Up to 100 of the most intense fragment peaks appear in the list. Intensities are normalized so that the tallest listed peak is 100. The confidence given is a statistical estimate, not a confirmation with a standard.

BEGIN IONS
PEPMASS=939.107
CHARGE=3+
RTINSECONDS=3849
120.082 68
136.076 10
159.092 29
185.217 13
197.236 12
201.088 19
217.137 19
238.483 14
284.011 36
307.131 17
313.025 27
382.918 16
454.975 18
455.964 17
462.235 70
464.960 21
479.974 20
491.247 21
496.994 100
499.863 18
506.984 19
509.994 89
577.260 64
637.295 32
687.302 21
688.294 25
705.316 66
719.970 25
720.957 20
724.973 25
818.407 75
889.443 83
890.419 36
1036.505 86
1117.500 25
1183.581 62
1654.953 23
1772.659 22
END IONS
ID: MLSEGSVGEVQWEAEFFALQDSNNK
Conf.: 0.90
Calculated mass: 2814.2807 Da; Intensity explained: 52%; Taxon: Homo sapiens
Labelled peaks:
120.082	imm F
159.092	imm W
201.088	internal EA
217.137	a2
462.235	y4
577.260	y5
687.302	y6-18
688.294	y6-17
705.316	y6
818.407	y7
889.443	y8
1036.505	y9
1117.500	b11
1183.581	y10

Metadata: Sampled organism(s): Homo sapiens. The sample was digested using trypsin. Fragmented by HCD.